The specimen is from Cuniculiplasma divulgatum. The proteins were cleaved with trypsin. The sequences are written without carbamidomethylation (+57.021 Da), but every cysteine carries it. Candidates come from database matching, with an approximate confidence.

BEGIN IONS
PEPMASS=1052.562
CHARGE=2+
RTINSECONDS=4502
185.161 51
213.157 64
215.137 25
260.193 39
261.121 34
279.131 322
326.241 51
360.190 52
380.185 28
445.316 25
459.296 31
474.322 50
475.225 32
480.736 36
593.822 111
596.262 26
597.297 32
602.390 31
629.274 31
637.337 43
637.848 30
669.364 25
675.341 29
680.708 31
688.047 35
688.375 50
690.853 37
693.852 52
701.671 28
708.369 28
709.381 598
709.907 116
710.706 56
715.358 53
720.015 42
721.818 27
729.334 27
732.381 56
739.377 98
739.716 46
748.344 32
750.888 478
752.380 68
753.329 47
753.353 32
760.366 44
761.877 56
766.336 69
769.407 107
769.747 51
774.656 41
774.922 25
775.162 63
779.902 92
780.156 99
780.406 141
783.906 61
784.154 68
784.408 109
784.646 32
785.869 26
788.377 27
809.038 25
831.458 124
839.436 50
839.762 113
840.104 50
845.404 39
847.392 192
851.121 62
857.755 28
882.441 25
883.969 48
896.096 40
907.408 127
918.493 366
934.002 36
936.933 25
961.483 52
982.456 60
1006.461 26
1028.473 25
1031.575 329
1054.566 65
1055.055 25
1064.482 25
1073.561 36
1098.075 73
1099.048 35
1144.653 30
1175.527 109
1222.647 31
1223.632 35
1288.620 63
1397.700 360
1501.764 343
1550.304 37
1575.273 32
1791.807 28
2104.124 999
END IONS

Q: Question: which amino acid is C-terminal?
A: K = lysine.

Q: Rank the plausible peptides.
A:
- M[Oxidation]LVDSIGDIIISNDGATILK	very high, 99%

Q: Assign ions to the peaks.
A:
mz,ion
2104.12,parent
918.49,y9
1031.58,y10
847.39,b8
831.46,y8
360.19,b3
474.32,y4
260.19,y2
1073.56,b10
475.23,b4
602.39,y6
1144.65,y11
675.34,b6

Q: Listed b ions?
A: b3, b4, b6, b8 and b10.

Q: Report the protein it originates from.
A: Thermosome subunit alpha (CPM_1359, A0A1N5VEY8), residues 50 to 69.